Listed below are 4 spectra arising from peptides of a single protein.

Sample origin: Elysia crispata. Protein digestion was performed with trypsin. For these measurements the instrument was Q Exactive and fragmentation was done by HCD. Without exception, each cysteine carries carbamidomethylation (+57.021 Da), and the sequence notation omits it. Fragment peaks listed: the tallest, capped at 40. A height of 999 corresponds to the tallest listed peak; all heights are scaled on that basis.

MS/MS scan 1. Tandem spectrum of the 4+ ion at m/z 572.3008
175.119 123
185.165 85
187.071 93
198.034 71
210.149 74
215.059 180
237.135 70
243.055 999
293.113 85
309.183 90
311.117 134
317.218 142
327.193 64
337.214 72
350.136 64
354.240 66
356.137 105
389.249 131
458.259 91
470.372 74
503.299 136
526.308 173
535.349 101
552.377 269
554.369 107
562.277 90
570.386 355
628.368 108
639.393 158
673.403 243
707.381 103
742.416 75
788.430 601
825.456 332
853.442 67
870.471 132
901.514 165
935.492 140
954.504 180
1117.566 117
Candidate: KIESLGNQIGEYEGELHTLR (confident)
Marked peaks:
175.119 123 y1
185.165 85 none
187.071 93 none
198.034 71 none
210.149 74 none
215.059 180 none
237.135 70 none
243.055 999 none
293.113 85 none
309.183 90 none
311.117 134 none
317.218 142 none
327.193 64 none
337.214 72 none
350.136 64 int(GEY)
354.240 66 none
356.137 105 none
389.249 131 y3
458.259 91 b4
470.372 74 none
503.299 136 none
526.308 173 y4
535.349 101 none
552.377 269 none
554.369 107 none
562.277 90 none
570.386 355 none
628.368 108 b6
639.393 158 y5
673.403 243 none
707.381 103 none
742.416 75 b7
788.430 601 none
825.456 332 y7
853.442 67 b8-NH3
870.471 132 b8
901.514 165 none
935.492 140 none
954.504 180 y8
1117.566 117 y9

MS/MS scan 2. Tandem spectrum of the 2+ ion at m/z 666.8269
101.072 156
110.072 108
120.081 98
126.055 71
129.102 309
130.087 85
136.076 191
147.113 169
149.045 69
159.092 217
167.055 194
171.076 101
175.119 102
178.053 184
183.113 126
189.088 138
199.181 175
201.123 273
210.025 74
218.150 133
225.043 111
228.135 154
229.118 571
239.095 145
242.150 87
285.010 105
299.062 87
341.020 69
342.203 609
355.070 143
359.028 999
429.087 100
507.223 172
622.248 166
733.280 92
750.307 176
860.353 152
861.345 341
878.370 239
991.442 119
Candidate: IDLIQQDCEAK (confident)
Marked peaks:
101.072 156 imm Q
110.072 108 none
120.081 98 none
126.055 71 none
129.102 309 y1-H2O
130.087 85 y1-NH3
136.076 191 none
147.113 169 y1
149.045 69 none
159.092 217 none
167.055 194 none
171.076 101 none
175.119 102 none
178.053 184 none
183.113 126 none
189.088 138 none
199.181 175 none
201.123 273 a2
210.025 74 none
218.150 133 y2
225.043 111 none
228.135 154 none
229.118 571 b2
239.095 145 none
242.150 87 int(IQ)
285.010 105 none
299.062 87 none
341.020 69 none
342.203 609 b3
355.070 143 none
359.028 999 none
429.087 100 none
507.223 172 y4
622.248 166 y5
733.280 92 y6-NH3
750.307 176 y6
860.353 152 y7-H2O
861.345 341 y7-NH3
878.370 239 y7
991.442 119 y8

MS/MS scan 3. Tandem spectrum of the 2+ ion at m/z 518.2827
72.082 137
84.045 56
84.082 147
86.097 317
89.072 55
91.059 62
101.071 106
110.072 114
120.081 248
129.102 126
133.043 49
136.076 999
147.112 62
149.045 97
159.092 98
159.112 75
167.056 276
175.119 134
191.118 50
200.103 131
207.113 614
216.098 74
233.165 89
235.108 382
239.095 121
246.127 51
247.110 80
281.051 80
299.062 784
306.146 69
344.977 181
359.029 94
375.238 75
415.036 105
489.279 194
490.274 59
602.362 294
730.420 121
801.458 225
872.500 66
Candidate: YAAQINSLR (confident)
Marked peaks:
72.082 137 none
84.045 56 imm Q-NH3
84.082 147 none
86.097 317 imm L/I
89.072 55 none
91.059 62 none
101.071 106 imm Q
110.072 114 none
120.081 248 none
129.102 126 none
133.043 49 none
136.076 999 imm Y
147.112 62 none
149.045 97 none
159.092 98 none
159.112 75 none
167.056 276 none
175.119 134 y1
191.118 50 none
200.103 131 int(AQ)
207.113 614 a2
216.098 74 none
233.165 89 none
235.108 382 b2
239.095 121 none
246.127 51 none
247.110 80 none
281.051 80 none
299.062 784 none
306.146 69 b3
344.977 181 none
359.029 94 none
375.238 75 y3
415.036 105 none
489.279 194 y4
490.274 59 none
602.362 294 y5
730.420 121 y6
801.458 225 y7
872.500 66 y8

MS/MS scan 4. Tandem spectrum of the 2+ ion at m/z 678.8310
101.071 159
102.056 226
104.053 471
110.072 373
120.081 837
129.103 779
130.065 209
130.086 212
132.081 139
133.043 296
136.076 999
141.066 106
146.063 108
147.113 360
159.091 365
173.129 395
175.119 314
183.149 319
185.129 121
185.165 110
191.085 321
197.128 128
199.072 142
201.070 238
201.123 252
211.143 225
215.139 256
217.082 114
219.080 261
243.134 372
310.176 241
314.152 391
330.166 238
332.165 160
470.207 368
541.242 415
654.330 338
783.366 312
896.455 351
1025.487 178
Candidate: MSLELEIACYK (confident)
Marked peaks:
101.071 159 none
102.056 226 imm E
104.053 471 imm M
110.072 373 none
120.081 837 none
129.103 779 y1-H2O
130.065 209 none
130.086 212 y1-NH3
132.081 139 none
133.043 296 imm C(cam)
136.076 999 imm Y
141.066 106 none
146.063 108 none
147.113 360 y1
159.091 365 none
173.129 395 int(SL-CO)
175.119 314 none
183.149 319 none
185.129 121 int(IA)
185.165 110 none
191.085 321 a2
197.128 128 none
199.072 142 none
201.070 238 b2-H2O
201.123 252 int(SL)
211.143 225 none
215.139 256 int(LE-CO)
217.082 114 none
219.080 261 b2
243.134 372 int(LE)
310.176 241 y2
314.152 391 b3-H2O
330.166 238 int(SLE)
332.165 160 b3
470.207 368 y3
541.242 415 y4
654.330 338 y5
783.366 312 y6
896.455 351 y7
1025.487 178 none

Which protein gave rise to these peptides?
Uncharacterized protein (RRG08_050156, A0AAE1ADZ3).

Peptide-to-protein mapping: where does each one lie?
KIESLGNQIGEYEGELHTLR (26-45), IDLIQQDCEAK (145-155), YAAQINSLR (156-164), MSLELEIACYK (256-266).

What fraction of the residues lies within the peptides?
Covered residues: 51/430 (12%).